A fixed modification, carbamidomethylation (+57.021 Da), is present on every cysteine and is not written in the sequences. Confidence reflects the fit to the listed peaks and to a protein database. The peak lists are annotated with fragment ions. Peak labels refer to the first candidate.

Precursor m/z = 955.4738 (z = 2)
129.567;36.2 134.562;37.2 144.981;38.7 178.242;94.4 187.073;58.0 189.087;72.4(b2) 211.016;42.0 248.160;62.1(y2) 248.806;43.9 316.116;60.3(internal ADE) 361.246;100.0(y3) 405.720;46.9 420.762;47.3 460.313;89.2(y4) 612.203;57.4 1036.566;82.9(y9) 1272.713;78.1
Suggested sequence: STADEADALTQM[Oxidation]TVVLTK (highly likely)
Calculated monoisotopic mass: 1908.9350 Da
Intensity explained: 45%
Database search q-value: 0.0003
Neutral mass: 1908.933 Da

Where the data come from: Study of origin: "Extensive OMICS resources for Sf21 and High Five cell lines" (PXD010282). The study covers Spodoptera frugiperda and Trichoplusia ni. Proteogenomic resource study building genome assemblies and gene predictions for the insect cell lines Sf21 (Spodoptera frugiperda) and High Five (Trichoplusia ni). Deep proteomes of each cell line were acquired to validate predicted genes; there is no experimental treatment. The sample: strain: High Five; material: cells; extract: tryptic peptides, high pH reversed-phase prefractionated; method: MaxQuant Andromeda peak list, HCD FTMS. For digestion, trypsin was used. Processing: isotope clusters collapsed and converted to charge 1; other peaks left as measured.